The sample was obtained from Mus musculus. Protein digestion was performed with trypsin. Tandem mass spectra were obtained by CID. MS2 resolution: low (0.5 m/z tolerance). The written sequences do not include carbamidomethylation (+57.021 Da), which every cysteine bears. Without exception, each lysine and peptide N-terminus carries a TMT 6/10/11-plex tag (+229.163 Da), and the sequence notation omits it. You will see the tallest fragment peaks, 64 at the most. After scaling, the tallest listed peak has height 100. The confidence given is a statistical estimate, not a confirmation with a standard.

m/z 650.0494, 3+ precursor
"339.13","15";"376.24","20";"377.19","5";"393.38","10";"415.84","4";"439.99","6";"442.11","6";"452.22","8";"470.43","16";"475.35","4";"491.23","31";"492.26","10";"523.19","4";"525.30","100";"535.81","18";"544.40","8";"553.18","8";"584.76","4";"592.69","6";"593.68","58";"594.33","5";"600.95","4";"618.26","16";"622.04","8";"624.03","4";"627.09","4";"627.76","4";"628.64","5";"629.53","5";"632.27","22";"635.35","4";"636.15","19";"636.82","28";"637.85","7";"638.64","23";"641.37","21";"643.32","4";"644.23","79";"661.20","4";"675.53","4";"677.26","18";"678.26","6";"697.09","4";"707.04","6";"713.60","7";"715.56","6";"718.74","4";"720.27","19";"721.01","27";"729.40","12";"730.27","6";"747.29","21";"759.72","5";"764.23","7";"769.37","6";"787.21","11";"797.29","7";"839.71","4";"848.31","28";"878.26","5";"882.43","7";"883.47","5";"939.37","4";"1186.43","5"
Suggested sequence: LLLSILGMNSWDK (confidence 99%)
Modifications: only the fixed ones; Precursor mass error: -0.3 ppm; Intensity explained: 40%; Bond coverage: 8 of 12; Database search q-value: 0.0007; Protein: Ral GTPase-activating protein subunit alpha-1 (Ralgapa1, Q6GYP7); Protein positions: 1766-1778; Observed mass: 1947.126 Da; Residues the ladder does not order: L1-I5
Ion assignments:
precursor-18^3+ 644.23
y(2) 491.23
b(10)^2+ 636.82
y(4)-17 or y(11)^2+ 747.29
y(1) 376.24
b(11)-18^2+ 720.27
y(3) 677.26
b(8)^2+ 535.81
b(7)^2+ 470.43
y(3)^2+ 339.13
b(11)^2+ 729.40
b(12)^2+ 787.21
y(2) iso1 492.26
b(6) 882.43
y(4) 764.23
y(3) iso1 678.26
b(5) 769.37
y(5) 878.26
b(6) iso1 883.47
y(1) iso1 377.19